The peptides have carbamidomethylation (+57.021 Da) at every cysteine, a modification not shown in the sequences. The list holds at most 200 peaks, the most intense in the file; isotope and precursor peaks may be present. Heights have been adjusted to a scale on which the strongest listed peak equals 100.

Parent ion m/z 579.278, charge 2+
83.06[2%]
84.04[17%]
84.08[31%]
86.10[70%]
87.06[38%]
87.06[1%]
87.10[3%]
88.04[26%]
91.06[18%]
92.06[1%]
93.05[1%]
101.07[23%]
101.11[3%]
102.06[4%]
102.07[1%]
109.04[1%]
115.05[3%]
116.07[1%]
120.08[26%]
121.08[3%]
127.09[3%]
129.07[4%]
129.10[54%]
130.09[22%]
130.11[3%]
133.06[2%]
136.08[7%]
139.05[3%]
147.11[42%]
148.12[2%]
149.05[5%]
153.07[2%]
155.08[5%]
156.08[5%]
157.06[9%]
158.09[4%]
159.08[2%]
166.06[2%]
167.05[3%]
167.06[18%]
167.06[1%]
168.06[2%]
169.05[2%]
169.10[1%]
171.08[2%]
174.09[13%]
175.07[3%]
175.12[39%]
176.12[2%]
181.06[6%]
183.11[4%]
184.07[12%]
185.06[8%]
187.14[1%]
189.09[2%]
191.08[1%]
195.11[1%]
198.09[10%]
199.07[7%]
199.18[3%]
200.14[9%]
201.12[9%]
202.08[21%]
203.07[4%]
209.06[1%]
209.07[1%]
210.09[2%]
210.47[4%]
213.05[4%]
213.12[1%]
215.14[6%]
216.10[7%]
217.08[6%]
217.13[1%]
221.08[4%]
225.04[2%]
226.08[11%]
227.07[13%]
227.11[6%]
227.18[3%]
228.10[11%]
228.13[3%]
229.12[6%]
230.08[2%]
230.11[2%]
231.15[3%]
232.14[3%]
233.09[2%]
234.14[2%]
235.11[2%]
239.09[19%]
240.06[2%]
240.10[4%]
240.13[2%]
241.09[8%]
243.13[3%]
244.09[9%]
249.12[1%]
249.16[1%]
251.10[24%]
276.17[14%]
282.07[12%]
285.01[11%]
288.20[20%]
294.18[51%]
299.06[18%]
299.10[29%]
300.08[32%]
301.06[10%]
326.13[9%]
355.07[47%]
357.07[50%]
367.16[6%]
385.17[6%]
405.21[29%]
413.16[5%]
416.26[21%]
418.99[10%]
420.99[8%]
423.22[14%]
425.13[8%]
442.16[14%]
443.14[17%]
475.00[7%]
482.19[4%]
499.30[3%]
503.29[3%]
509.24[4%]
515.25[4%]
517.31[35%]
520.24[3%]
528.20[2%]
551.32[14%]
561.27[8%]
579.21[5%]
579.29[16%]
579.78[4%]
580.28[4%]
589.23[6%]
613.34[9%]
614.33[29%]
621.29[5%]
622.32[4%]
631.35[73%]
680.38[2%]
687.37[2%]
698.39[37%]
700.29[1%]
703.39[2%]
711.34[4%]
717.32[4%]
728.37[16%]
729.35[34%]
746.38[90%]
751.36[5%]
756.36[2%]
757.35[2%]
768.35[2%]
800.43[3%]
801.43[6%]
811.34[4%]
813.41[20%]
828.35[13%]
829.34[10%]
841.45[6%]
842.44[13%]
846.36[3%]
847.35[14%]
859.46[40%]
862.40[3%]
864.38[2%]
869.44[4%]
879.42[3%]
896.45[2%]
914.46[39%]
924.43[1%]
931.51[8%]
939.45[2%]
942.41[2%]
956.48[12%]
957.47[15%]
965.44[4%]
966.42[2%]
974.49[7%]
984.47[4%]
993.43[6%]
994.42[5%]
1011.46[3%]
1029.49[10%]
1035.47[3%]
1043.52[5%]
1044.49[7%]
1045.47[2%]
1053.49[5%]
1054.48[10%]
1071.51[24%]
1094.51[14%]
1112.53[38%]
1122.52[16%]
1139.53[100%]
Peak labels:
147.11 → y1+
294.18 → y2+
423.22 → y3+
551.32 → y4+
698.39 → y5+
813.41 → y6+
914.46 → y7+
1029.49 → y8+
515.25 → y8++
244.09 → b2+
129.10 → y1-H2O+
130.09 → y1-NH3+
276.17 → y2-H2O+
405.21 → y3-H2O+
680.38 → y5-H2O+
896.45 → y7-H2O+
226.08 → b2-H2O+
227.07 → b2-NH3+
442.16 → b4-H2O+
443.14 → b4-NH3+
589.23 → b5-H2O+
717.32 → b6-H2O+
846.36 → b7-H2O+
847.35 → b7-NH3+
993.43 → b8-H2O+
994.42 → b8-NH3+
101.07 → a1+
216.10 → a2+
579.29 → prec++
520.24 → int. DFKE
84.04 → imm(E-H2O)
84.08 → imm(K-NH3)
88.04 → imm(D)
101.11 → imm(K)
102.06 → imm(E)
120.08 → imm(F)
102.07 → a1+ iso1
121.08 → imm(F) iso1
130.11 → y1-H2O+ iso1
148.12 → y1+ iso1
579.78 → prec++ iso1
580.28 → prec++ iso2
Hits:
- QDTDFKEFK | 99%
Modified residues: none
Chemical formula: C52H76N12O18
Theoretical neutral mass: 1156.5401 Da
Source protein: Putative Surface associated S-layer protein (NCAV_0187, A0A2K5AP30)
Protein's organism: Candidatus Nitrosocaldus
Observed mass: 1156.541 Da
Peptide ends: one end was not made by the enzyme

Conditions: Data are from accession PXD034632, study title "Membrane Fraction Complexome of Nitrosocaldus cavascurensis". The sample analysed here came from Candidatus Nitrosocaldus cavascurensis. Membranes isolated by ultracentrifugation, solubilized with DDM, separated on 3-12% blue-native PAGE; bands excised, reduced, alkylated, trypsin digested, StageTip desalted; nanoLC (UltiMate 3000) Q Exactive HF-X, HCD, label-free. Recorded for this sample: material: cell membrane fraction; medium: freshwater medium with 1 mM ammonium chloride and 1 mM pyruvate; setting: bioreactor batch culture at 68 °C, pH 7.0; extract: n-dodecyl-beta-D-maltoside solubilized membrane proteins, blue-native PAGE gel bands. Digestion of the proteins employed trypsin. Fragment m/z values are singly charged equivalents where a charge could be assigned, and as recorded otherwise.